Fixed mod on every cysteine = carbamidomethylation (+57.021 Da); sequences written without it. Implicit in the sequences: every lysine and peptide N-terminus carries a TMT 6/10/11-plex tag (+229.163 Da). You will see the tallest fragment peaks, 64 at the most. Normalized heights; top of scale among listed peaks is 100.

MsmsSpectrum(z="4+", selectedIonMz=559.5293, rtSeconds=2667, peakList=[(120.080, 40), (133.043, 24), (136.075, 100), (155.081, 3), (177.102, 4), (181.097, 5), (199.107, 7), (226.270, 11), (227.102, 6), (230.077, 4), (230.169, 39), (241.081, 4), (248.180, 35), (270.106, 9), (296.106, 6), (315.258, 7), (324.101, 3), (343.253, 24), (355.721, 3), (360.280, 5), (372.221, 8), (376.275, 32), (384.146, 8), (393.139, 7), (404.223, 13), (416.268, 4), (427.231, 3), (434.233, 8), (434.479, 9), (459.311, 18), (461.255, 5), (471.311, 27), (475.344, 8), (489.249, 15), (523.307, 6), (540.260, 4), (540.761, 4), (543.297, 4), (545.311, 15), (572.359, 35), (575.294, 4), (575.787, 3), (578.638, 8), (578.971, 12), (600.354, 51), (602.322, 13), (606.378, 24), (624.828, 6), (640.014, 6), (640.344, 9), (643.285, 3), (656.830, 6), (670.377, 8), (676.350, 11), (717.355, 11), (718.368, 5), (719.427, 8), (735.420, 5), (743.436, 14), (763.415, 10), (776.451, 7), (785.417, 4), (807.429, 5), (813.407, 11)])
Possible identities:
  IQEYCYDNIHFM(+15.99)K, 99%
Modified residues: oxidation on M12; Chemical formula: C95[13C]8H153N21[15N]2O28S2; Calculated monoisotopic mass: 2234.0906 Da; Precursor mass error: -1.1 ppm; Matched intensity: 65%; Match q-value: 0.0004; Protein's organism: Homo sapiens
Labelled peaks:
imm. Y: 136.075
b3: 600.354
imm. F: 120.080
intact tag: 230.169
a3: 572.359
y1: 376.275
b2: 471.311
y3-CH4SO: 606.378
b1: 343.253
imm. C(cam): 133.043
y2-CH4SO: 459.311
y4-CH4SO: 743.436
y4(2+): 404.223
b4: 763.415
y3: 670.377
y4-CH4SO(2+): 372.221
a1: 315.258
internal-YDN: 393.139
internal-YC-CO: 296.106
y8(2+): 656.830
y8-CH4SO(2+): 624.828
y2: 523.307
y4: 807.429
a4: 735.420
y7-CH4SO(2+): 543.297
y7(2+): 575.294
internal-DN: 230.077
internal-YC: 324.101

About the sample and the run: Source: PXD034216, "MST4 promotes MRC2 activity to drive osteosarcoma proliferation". Sample from Homo sapiens. Sample details: strain: SaOS-2; material: osteosarcoma cells; tmt mix: MST4 overexpression and empty vector control, three replicates each. The digest was prepared with trypsin. Instrument: Orbitrap Fusion (fragmentation by HCD).